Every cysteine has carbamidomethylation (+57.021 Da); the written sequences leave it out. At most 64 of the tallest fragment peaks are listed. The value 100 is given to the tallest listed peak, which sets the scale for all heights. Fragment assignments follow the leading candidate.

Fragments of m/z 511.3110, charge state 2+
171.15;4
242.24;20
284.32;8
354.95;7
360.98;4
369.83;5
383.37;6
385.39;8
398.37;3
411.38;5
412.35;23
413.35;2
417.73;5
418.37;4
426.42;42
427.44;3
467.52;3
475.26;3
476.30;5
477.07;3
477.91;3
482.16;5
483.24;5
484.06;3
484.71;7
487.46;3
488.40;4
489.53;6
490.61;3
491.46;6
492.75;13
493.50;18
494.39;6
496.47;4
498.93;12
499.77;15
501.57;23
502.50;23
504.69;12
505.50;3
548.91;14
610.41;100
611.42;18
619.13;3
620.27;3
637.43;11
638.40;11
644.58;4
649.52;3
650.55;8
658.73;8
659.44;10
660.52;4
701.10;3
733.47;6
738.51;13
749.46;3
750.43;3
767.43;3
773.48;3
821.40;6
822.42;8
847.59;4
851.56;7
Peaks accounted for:
y3 +PIR	385.39
y5 +PQ	610.41
y6 +Q	738.51
y6^2+	369.83
y7 +L	851.56
y7^2+	426.42
b2 +AV	171.15
b3 +L	284.32
b4 +Q	412.35
b6 +PQ	637.43
b8 +PI	847.59
b5-18	491.46
parent-18^2+	502.50
b4 iso1	413.35
y5 iso1	611.42
Sequences that fit:
* AVLQPQPIR (almost certain, 99%)
Modified residues: none; Error: -0.6 ppm; Observed mass: 1020.607 Da; Residues the ladder does not order: A1-V2, P5-Q6, P7-I8

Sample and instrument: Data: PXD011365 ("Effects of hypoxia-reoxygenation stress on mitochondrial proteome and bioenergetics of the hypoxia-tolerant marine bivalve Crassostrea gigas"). Sample source (organism): Magallana gigas. Recorded for this sample: material: gill mitochondria; extract: phosphoprotein-enriched mitochondrial proteins. The digest was prepared with trypsin. Fragment m/z values are accurate only to about 0.5.